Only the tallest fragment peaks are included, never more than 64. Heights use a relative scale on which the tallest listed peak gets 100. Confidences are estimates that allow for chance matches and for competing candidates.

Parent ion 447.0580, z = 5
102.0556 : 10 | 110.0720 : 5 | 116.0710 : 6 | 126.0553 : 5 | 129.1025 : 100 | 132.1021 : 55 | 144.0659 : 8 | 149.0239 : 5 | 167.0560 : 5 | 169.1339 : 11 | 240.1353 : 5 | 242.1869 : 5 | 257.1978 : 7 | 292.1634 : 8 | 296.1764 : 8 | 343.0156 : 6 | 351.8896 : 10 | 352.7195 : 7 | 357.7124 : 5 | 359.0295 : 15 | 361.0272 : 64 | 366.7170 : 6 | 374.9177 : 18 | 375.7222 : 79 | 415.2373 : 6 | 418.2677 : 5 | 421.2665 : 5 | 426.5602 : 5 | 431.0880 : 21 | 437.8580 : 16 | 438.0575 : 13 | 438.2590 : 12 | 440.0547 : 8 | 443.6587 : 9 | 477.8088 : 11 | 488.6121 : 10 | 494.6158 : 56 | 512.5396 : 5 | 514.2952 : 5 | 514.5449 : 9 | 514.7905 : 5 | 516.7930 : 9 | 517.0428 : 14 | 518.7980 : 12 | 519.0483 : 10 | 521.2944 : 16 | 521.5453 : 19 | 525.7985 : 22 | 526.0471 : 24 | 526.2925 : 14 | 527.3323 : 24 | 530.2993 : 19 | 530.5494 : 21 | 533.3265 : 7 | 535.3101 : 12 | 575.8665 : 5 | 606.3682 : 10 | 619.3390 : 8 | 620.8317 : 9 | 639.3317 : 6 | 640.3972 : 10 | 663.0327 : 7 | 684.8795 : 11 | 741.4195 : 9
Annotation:
132.1021  y1+
535.3101  y5+
375.7222  y7++
639.3317  y12++
426.5602  y12+++
242.1869  b2+
477.8088  b8++
575.8665  b10++
640.3972  b11++
741.4195  b13++
494.6158  b13+++
366.7170  y7-H2O++
102.0556  imm. E
Suggested sequence: LKKKQAEKPVESDSKKSSTL [90%]
Mods: none; Calculated mass: 2230.2533 Da; Precursor error: +0.2 ppm; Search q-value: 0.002; Taxon: Homo sapiens; Observed mass: 2230.254 Da

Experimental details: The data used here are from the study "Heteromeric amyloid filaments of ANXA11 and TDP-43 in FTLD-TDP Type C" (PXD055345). The sample derives from Homo sapiens. Conditions of this sample: material: prefrontal cortex, sarkosyl-insoluble filament extract; clinical group: FTLD-TDP type C; extract: sarkosyl-insoluble, chymotrypsin digest; fraction: 2. The digesting enzyme was chymotrypsin. Fragmentation by HCD; spectra measured on Q Exactive Plus.